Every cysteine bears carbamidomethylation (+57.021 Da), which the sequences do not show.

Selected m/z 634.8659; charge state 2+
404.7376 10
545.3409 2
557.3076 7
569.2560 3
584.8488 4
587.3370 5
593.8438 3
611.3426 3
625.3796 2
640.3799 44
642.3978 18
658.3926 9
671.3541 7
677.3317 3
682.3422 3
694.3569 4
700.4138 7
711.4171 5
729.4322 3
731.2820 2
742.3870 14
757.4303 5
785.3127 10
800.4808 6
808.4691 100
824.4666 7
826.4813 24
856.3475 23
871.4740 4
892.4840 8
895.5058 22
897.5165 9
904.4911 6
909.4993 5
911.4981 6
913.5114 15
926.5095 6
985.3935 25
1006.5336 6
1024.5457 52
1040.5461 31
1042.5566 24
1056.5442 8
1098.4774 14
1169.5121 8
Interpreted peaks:
- 545.3409: y5
- 658.3926: y6
- 729.4322: y7
- 826.4813: y8
- 913.5114: y9
- 1042.5566: y10
- 611.3426: b6
- 640.3799: y6-18
- 711.4171: y7-18
- 808.4691: y8-18
- 404.7376: y8-18^2+
- 895.5058: y9-18
- 1024.5457: y10-18
Top hit: LIESPAP[Oxidation]GIISR, 90%
PTMs: oxidation on P7
Elemental formula: C56H97N15O18
Monoisotopic mass: 1267.7136 Da
Precursor error: +2.9 ppm
Protein: ATP synthase subunit alpha, chloroplastic (atpA, P56757)
Location: 129-140
Species: Arabidopsis thaliana
Precursor neutral mass: 1267.717 Da

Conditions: Derived from Arabidopsis thaliana. The study asks how loss of ABC1 atypical kinases changes the protein composition of chloroplast plastoglobules and thylakoids in Arabidopsis. Wild type and null mutants abc1k1, abc1k3 and abc1k6 were grown on soil, and plastoglobule and thylakoid proteins were separated on two gels (biological replicates). Each lane was cut into gel slices and analysed by label-free LC-MS/MS. The digesting enzyme was trypsin. Spectrometer: Q Exactive.